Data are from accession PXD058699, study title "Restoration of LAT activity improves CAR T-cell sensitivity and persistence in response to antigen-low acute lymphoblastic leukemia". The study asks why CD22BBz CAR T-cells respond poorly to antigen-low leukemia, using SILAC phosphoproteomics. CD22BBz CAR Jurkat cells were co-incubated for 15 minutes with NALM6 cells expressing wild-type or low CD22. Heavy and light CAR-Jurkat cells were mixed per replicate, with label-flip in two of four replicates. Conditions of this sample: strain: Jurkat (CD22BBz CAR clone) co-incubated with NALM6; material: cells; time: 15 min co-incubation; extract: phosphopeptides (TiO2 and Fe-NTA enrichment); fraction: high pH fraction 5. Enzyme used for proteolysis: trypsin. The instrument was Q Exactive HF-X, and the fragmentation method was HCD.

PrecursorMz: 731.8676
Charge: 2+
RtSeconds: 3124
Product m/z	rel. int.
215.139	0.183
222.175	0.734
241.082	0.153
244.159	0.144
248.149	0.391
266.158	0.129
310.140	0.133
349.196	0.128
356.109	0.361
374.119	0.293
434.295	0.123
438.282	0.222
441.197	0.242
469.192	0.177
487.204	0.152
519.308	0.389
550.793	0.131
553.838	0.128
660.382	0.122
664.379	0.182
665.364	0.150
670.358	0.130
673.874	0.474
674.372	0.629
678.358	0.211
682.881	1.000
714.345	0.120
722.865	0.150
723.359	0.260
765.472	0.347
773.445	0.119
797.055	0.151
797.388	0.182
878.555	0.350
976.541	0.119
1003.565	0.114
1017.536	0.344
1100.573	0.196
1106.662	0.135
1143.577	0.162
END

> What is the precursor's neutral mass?
The m/z less the proton mass (1.00728), all multiplied by 2, is 1461.721 Da.

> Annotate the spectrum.
222.175 is y2 +AK(+4.03), 976.541 is y8, 374.119 is b3 +EED, 487.204 is b4 +I, 519.308 is y5-98, 765.472 is y7-98, 878.555 is y8-98, 1106.662 is y10-98, 553.838 is y10-98(2+), 241.082 is b2-18, 356.109 is b3-18, 469.192 is b4-18, 1143.577 is b10-98, 682.881 is parent-98(2+), 722.865 is parent-18(2+), 723.359 is parent-17(2+)

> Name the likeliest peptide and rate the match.
EEDILNK(+4.03)S(+79.97)LDAK(+4.03) (prob. 99%)

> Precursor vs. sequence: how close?
Expected m/z 731.8675; deviation +0.2 ppm.

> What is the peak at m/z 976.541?
The ion y8 accounts for m/z 976.541: the last 8 residues (LNKSLDAK), charge 1+.